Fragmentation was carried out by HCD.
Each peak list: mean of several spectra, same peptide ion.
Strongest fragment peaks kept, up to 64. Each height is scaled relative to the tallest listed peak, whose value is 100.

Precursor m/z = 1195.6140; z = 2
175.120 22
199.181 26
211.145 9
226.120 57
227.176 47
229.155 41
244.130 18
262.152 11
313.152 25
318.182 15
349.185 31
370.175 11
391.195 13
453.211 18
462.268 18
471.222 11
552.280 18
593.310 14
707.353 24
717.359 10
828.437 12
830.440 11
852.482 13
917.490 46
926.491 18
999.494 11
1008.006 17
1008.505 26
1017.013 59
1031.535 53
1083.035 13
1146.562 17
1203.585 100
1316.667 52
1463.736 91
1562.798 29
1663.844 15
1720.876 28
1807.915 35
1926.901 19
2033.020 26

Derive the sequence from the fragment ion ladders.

Taking the precursor at m/z 1195.6140 with its charge of 2+, we get a neutral mass of 2389.213 Da.

y series, read from the C-terminus, starting from water plus a proton (19.018):
y1 175.120: +156.102 = R
y2 262.152: +87.032 = S
y3 349.185: +87.033 = S
y4 462.268: +113.083 = L/I
y5 593.310: +131.042 = M
y6 707.353: +114.043 = N
y8 917.490: +210.137 = a gap, perhaps L/I + P
y9 1031.535: +114.045 = N
y10 1146.562: +115.027 = D
y11 1203.585: +57.023 = G
y12 1316.667: +113.082 = L/I
y13 1463.736: +147.069 = F
y14 1562.798: +99.062 = V
y15 1663.844: +101.046 = T
y16 1720.876: +57.032 = G
y17 1807.915: +87.039 = S
y19 2033.020: +225.105 = a gap, perhaps P + Q
Step from the last y ion to MH+: 357.20 = a gap (residues unknown)

We read the b series from the N-terminus, starting from a proton (1.007):
b2 227.176: +226.169 = a gap consistent with L/I + L/I
b 828.437: +601.261 = a gap (residues unknown)

From b 227.176, y 2033.020 and the neutral mass: 131.03 = M

Together the steps give <gap 226.169>M<gap 225.105>SGTVFLGDN<gap 210.137>NMLSSR, with each open stretch written as its mass. L = Leu or Ile.

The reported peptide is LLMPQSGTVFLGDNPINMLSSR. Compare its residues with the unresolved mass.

226.169 = LL (calculated 226.168)
225.105 = PQ (calculated 225.111)
210.137 = PI (calculated 210.137)
Peptide mass: 2389.213 Da (calculated).

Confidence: 0.99
Fragment matches:
| m/z | ion |
|---|---|
| 175.120 | y1 |
| 199.181 | a2 |
| 211.145 | PI internal |
| 226.120 | PQ internal |
| 227.176 | b2 |
| 262.152 | y2 |
| 313.152 | PQS internal |
| 318.182 | FLG internal |
| 349.185 | y3 |
| 370.175 | PQSG internal |
| 462.268 | y4 |
| 471.222 | PQSGT internal |
| 593.310 | y5 |
| 707.353 | y6 |
| 828.437 | b8 |
| 917.490 | y8 |
| 1008.006 | y19-H2O²⁺ |
| 1008.505 | y19-NH3²⁺ |
| 1017.013 | y19²⁺ |
| 1031.535 | y9 |
| 1146.562 | y10 |
| 1203.585 | y11 |
| 1316.667 | y12 |
| 1463.736 | y13 |
| 1562.798 | y14 |
| 1663.844 | y15 |
| 1720.876 | y16 |
| 1807.915 | y17 |
| 2033.020 | y19 |